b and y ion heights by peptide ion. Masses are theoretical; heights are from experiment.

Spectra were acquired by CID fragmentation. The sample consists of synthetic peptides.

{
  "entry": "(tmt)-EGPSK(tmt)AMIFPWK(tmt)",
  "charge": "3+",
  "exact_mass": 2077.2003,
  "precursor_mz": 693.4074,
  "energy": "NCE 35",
  "peaks": {"330.208": [5, "y3^2+"], "359.213": [9, "b1"], "376.276": [18, "y1"], "403.742": [3, "y4^2+"], "416.234": [3, "b2"], "479.292": [8, "b5^2+"], "514.811": [23, "b6^2+"], "562.355": [13, "y2"], "580.331": [64, "b7^2+"], "600.319": [2, "b4"], "636.873": [100, "b8^2+"], "659.408": [87, "y3"], "710.407": [79, "b9^2+"], "739.952": [2, "y8^2+"], "758.934": [1, "b10^2+"], "783.468": [2, "y9^2+"], "806.476": [41, "y4"], "831.994": [9, "y10^2+"], "851.973": [3, "b11^2+"], "860.505": [30, "y11^2+"], "919.560": [10, "y5"], "1028.614": [1, "b6"], "1050.601": [4, "y6"], "1121.638": [3, "y7"], "1159.655": [3, "b7"], "1272.739": [4, "b8"], "1419.807": [4, "b9"]}
}

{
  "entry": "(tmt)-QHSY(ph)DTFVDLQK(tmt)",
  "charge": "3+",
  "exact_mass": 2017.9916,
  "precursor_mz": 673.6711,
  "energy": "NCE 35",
  "peaks": {"248.147": [6, "b2^2+"], "309.213": [3, "y3^2+"], "358.229": [2, "b1"], "366.726": [1, "y4^2+"], "376.276": [78, "y1"], "413.178": [3, "b4^2+"], "416.260": [4, "y5^2+"], "489.795": [5, "y6^2+"], "495.288": [2, "b2"], "504.334": [88, "y2"], "521.216": [19, "b6^2+"], "540.319": [3, "y7^2+"], "582.320": [4, "b3"], "594.750": [59, "b7^2+"], "617.418": [34, "y3"], "644.284": [62, "b8^2+"], "701.798": [100, "b9^2+"], "719.347": [2, "y9^2+"], "732.445": [52, "y4"], "758.340": [81, "b10^2+"], "822.369": [84, "b11^2+"], "825.349": [4, "b4"], "831.514": [16, "y5"], "940.376": [3, "b5"], "978.582": [4, "y6"], "1041.424": [3, "b6"], "1188.492": [11, "b7"], "1287.561": [2, "b8"], "1402.588": [2, "b9"]}
}

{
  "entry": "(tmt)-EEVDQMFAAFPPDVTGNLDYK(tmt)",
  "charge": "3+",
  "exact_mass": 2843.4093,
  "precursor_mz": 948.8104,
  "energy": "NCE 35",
  "peaks": {"376.276": [5, "y1"], "539.339": [4, "y2"], "569.819": [1, "y8^2+"], "587.324": [2, "b3"], "654.366": [5, "y3"], "675.859": [1, "y10^2+"], "702.351": [2, "b4"], "724.385": [100, "y11^2+"], "767.450": [2, "y4"], "797.919": [23, "y12^2+"], "830.409": [11, "b5"], "833.438": [4, "y13^2+"], "868.956": [4, "y14^2+"], "881.493": [16, "y5"], "938.514": [3, "y6"], "961.450": [11, "b6"], "1008.011": [1, "y16^2+"], "1039.562": [7, "y7"], "1072.040": [4, "y17^2+"], "1108.518": [3, "b7"], "1129.554": [4, "y18^2+"], "1138.631": [1, "y8"], "1179.555": [4, "b8"], "1250.592": [12, "b9"], "1253.657": [1, "y9"], "1350.710": [4, "y10"], "1397.661": [42, "b10"], "1447.763": [31, "y11"], "1594.831": [1, "y12"]}
}

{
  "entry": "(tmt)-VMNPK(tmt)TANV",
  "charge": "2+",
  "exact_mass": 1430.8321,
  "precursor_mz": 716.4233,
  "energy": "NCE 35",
  "peaks": {"329.239": [17, "b1"], "460.279": [13, "b2"], "514.820": [11, "b5^2+"], "552.308": [2, "y8^2+"], "565.344": [22, "b6^2+"], "574.322": [25, "b3"], "600.862": [23, "b7^2+"], "657.884": [100, "b8^2+"], "671.375": [2, "b4"], "761.472": [2, "y5"], "858.525": [34, "y6"], "972.568": [16, "y7"], "1028.633": [1, "b5"], "1103.608": [26, "y8"]}
}

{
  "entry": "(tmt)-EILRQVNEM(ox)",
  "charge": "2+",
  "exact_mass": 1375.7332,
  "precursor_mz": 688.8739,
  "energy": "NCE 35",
  "peaks": {"359.213": [14, "b1"], "541.830": [14, "b7^2+"], "585.381": [14, "b3"], "606.351": [100, "b8^2+"]}
}

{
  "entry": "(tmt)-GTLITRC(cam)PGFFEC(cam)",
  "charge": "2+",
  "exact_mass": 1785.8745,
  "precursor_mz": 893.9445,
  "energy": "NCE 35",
  "peaks": {"287.192": [2, "b1"], "388.239": [11, "b2"], "436.282": [7, "b6^2+"], "455.159": [4, "y3"], "501.323": [22, "b3"], "516.297": [7, "b7^2+"], "564.823": [7, "b8^2+"], "593.334": [11, "b9^2+"], "602.228": [16, "y4"], "614.407": [24, "b4"], "666.868": [38, "b10^2+"], "715.455": [31, "b5"], "740.403": [31, "b11^2+"], "750.852": [2, "y12^2+"], "756.302": [31, "y6"], "804.924": [100, "b12^2+"], "871.556": [67, "b6"], "916.333": [9, "y7"], "1031.587": [16, "b7"], "1072.434": [11, "y8"], "1173.482": [27, "y9"], "1185.661": [4, "b9"], "1286.566": [16, "y10"], "1332.730": [11, "b10"], "1399.650": [9, "y11"], "1479.798": [7, "b11"], "1500.697": [7, "y12"], "1608.841": [4, "b12"]}
}

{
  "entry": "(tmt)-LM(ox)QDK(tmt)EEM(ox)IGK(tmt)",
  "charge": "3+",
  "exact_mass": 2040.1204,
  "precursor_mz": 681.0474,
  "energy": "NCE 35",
  "peaks": {"610.341": [25, "b6^2+"], "654.883": [100, "y7^2+"], "674.863": [50, "b7^2+"], "733.375": [50, "b4"]}
}

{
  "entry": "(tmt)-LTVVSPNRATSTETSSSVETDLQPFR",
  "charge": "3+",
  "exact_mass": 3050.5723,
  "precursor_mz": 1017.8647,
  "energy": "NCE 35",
  "peaks": {"343.254": [6, "b1"], "419.240": [9, "y3"], "444.302": [11, "b2"], "543.370": [10, "b3"], "547.299": [6, "y4"], "548.837": [6, "b8^2+"], "552.788": [3, "y9^2+"], "584.356": [3, "b9^2+"], "596.304": [2, "y10^2+"], "634.880": [3, "b10^2+"], "639.820": [3, "y11^2+"], "642.439": [20, "b4"], "660.383": [87, "y5"], "678.396": [3, "b11^2+"], "683.336": [1, "y12^2+"], "729.471": [22, "b5"], "733.860": [1, "y13^2+"], "775.410": [9, "y6"], "793.441": [25, "b13^2+"], "798.381": [1, "y14^2+"], "826.524": [5, "b6"], "843.965": [5, "b14^2+"], "848.905": [5, "y15^2+"], "876.457": [14, "y7"], "887.481": [15, "b15^2+"], "892.421": [3, "y16^2+"], "930.997": [21, "b16^2+"], "940.567": [7, "b7"], "942.945": [8, "y17^2+"], "974.513": [24, "b17^2+"], "978.463": [7, "y18^2+"], "1024.047": [4, "b18^2+"], "1056.514": [3, "y19^2+"], "1088.568": [21, "b19^2+"], "1096.668": [5, "b8"], "1104.568": [8, "y9"], "1113.535": [6, "y20^2+"], "1139.092": [1, "b20^2+"], "1162.062": [9, "y21^2+"], "1167.705": [2, "b9"], "1191.600": [8, "y10"], "1196.606": [100, "b21^2+"], "1205.578": [12, "y22^2+"], "1253.148": [18, "b22^2+"], "1255.112": [22, "y23^2+"], "1268.752": [3, "b10"], "1278.632": [7, "y11"], "1304.646": [17, "y24^2+"], "1317.177": [16, "b23^2+"], "1355.170": [59, "y25^2+"], "1355.784": [33, "b11"], "1365.664": [7, "y12"], "1439.238": [13, "b25^2+"], "1456.832": [2, "b12"], "1466.712": [12, "y13"], "1585.875": [2, "b13"], "1595.755": [2, "y14"], "1773.954": [2, "b15"], "1860.986": [1, "b16"], "1948.018": [1, "b17"]}
}

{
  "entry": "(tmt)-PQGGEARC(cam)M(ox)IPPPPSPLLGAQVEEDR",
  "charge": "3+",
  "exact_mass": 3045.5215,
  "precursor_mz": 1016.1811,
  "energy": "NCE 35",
  "peaks": {"616.789": [10, "b9^2+"], "673.331": [19, "b10^2+"], "698.367": [14, "b5"], "721.858": [19, "b11^2+"], "754.391": [38, "y14^2+"], "770.384": [10, "b12^2+"], "802.918": [14, "y15^2+"], "818.910": [5, "b13^2+"], "851.444": [100, "y16^2+"], "903.417": [10, "y8"], "910.953": [5, "b15^2+"], "959.479": [5, "b16^2+"], "981.504": [24, "y18^2+"], "1175.088": [19, "y21^2+"], "1226.638": [10, "y11"], "1345.655": [29, "b10"], "1379.199": [5, "b24^2+"], "1410.722": [14, "y13"], "1436.712": [29, "b25^2+"], "1507.775": [14, "y14"], "1604.828": [10, "y15"], "1701.881": [14, "y16"]}
}

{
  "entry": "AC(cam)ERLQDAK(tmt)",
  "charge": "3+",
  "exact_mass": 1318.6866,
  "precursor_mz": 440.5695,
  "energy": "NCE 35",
  "peaks": {"232.075": [10, "b2"], "281.674": [1, "y3^2+"], "315.655": [1, "b5^2+"], "345.703": [2, "y4^2+"], "361.118": [3, "b3"], "376.276": [21, "y1"], "379.684": [19, "b6^2+"], "402.245": [6, "y5^2+"], "447.313": [9, "y2"], "472.716": [9, "b8^2+"], "480.295": [10, "y6^2+"], "517.219": [3, "b4"], "544.817": [100, "y7^2+"], "562.340": [20, "y3"], "624.832": [7, "y8^2+"], "630.303": [4, "b5"], "758.361": [2, "b6"]}
}

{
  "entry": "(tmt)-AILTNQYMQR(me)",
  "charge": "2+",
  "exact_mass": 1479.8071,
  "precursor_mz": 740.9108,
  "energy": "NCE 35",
  "peaks": {"301.207": [52, "b1"], "317.193": [4, "y2"], "370.181": [1, "y5^2+"], "414.291": [75, "b2"], "427.203": [4, "y6^2+"], "448.234": [6, "y3"], "527.375": [54, "b3"], "590.811": [2, "y9^2+"], "611.297": [18, "y4"], "628.423": [33, "b4"], "853.398": [33, "y6"], "870.525": [51, "b6"], "954.446": [94, "y7"], "1033.588": [38, "b7"], "1067.530": [100, "y8"], "1164.628": [37, "b8"], "1180.614": [67, "y9"], "1292.687": [32, "b9"]}
}

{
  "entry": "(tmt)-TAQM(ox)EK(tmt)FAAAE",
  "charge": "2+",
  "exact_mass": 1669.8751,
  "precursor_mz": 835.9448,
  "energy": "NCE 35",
  "peaks": {"331.218": [4, "b1"], "402.255": [8, "b2"], "433.253": [2, "y6^2+"], "497.774": [3, "y7^2+"], "508.240": [2, "y5"], "530.314": [9, "b3"], "571.292": [3, "y8^2+"], "582.328": [13, "b6^2+"], "635.321": [3, "y9^2+"], "655.863": [35, "b7^2+"], "670.840": [4, "y10^2+"], "677.349": [12, "b4"], "691.381": [48, "b8^2+"], "726.900": [100, "b9^2+"], "762.418": [90, "b10^2+"], "806.392": [26, "b5"], "865.498": [16, "y6"], "994.541": [7, "y7"], "1141.576": [3, "y8"], "1163.649": [2, "b6"], "1269.635": [2, "y9"], "1310.718": [2, "b7"], "1340.672": [5, "y10"], "1381.755": [1, "b8"], "1452.792": [5, "b9"]}
}

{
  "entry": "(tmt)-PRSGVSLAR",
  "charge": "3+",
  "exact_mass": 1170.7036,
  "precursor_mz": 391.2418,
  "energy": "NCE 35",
  "peaks": {"175.119": [45, "y1"], "223.640": [4, "y4^2+"], "242.166": [29, "b2^2+"], "246.156": [17, "y2"], "273.174": [8, "y5^2+"], "285.682": [7, "b3^2+"], "301.685": [2, "y6^2+"], "314.192": [12, "b4^2+"], "327.223": [1, "b1"], "345.201": [8, "y7^2+"], "359.240": [21, "y3"], "363.727": [15, "b5^2+"], "407.243": [19, "b6^2+"], "423.251": [3, "y8^2+"], "446.272": [64, "y4"], "463.785": [68, "b7^2+"], "483.324": [3, "b2"], "499.303": [100, "b8^2+"], "545.341": [8, "y5"], "570.356": [2, "b3"], "602.362": [10, "y6"], "627.378": [2, "b4"], "689.394": [11, "y7"], "813.478": [4, "b6"], "926.562": [2, "b7"]}
}